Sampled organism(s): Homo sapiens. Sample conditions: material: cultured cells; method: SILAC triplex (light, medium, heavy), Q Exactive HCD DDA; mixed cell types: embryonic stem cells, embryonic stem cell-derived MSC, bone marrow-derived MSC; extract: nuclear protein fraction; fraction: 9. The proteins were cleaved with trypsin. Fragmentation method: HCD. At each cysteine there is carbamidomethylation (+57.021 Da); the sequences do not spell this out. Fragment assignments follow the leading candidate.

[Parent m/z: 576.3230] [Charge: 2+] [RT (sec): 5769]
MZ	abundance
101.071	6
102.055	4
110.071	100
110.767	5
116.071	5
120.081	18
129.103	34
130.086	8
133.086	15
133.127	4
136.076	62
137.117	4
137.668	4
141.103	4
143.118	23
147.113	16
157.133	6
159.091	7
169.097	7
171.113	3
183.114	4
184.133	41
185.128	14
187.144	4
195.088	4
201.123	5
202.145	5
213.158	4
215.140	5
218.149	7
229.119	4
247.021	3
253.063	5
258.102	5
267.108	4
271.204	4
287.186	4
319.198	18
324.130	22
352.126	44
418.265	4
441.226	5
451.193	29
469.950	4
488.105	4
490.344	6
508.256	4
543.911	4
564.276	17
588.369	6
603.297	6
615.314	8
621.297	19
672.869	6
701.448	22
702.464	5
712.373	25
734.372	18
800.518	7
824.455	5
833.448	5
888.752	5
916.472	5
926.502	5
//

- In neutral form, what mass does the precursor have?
  1150.631 Da, calculated as (m/z − 1.00728) × 2.

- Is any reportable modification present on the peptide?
  Yes. Present: acetylation on the N-terminus.

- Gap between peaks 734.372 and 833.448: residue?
  The match is valine (V): gap 99.076, residue mass 99.068.

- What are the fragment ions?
  147.113  y1 +K
218.149  y2 +A
319.198  y3 +T
418.265  y4 +V
588.369  y6 +GI
701.448  y7 +I
800.518  y8 +V
352.126  b3 +(+42.01)-GDH
451.193  b4 +V
564.276  b5 +I
621.297  b6 +G
734.372  b7 +I
833.448  b8 +V
129.103  y1-H2O
130.086  y1-NH3
201.123  y2-NH3
324.130  a3
143.118  internal-IG-CO
171.113  internal-IG
213.158  internal-VI
110.071  Imm-H

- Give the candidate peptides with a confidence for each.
  (+42.01)-GDHVIGIVTAK
ID confidence: confident, 99%
Could also be: none

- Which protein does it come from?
  Exosome complex component RRP40 (EXOSC3, Q9NQT5), residues 114 to 124.